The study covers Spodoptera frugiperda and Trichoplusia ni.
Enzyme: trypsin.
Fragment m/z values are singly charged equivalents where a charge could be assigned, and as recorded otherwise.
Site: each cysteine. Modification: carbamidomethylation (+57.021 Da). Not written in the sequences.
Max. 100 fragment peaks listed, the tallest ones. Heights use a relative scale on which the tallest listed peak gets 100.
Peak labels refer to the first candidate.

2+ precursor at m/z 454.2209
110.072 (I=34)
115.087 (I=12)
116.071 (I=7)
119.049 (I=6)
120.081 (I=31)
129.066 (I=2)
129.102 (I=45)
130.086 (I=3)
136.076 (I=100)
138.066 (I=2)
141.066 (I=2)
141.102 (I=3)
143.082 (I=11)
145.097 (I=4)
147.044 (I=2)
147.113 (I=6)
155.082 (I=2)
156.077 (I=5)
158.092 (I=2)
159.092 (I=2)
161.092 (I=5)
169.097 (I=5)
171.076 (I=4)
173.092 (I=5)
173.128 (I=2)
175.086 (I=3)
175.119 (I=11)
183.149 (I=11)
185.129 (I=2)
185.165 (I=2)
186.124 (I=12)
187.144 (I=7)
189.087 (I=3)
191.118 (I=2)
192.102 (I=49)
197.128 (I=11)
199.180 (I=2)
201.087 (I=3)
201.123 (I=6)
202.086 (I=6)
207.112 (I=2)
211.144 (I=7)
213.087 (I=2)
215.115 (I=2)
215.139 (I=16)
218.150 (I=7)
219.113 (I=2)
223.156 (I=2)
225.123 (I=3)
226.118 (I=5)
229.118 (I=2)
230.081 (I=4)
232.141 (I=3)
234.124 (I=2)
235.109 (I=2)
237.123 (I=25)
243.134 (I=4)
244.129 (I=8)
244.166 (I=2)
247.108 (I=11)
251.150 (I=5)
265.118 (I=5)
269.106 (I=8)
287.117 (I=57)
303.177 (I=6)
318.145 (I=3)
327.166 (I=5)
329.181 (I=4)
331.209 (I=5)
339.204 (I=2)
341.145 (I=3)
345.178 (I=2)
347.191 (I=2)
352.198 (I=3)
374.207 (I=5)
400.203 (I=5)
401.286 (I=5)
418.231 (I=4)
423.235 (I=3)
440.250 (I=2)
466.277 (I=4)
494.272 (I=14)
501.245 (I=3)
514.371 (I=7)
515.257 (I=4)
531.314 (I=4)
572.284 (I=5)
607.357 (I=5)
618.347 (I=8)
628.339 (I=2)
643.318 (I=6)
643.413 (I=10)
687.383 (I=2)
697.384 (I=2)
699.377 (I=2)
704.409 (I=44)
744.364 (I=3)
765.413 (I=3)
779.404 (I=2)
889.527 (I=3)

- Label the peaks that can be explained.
  287.117  y2
400.203  y3
501.245  y4
572.284  y5
643.318  y6
744.364  y7
265.118  b2
269.106  y2-18
247.108  b2-18
318.145  b3-18
237.123  a2
226.118  internal TAA-18
244.129  internal TAA
345.178  internal TAAT
352.198  internal TIH
423.235  internal ATIH
110.072  immonium H
136.076  immonium Y

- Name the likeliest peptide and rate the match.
  YTAATIHM
Assignment confidence: 99%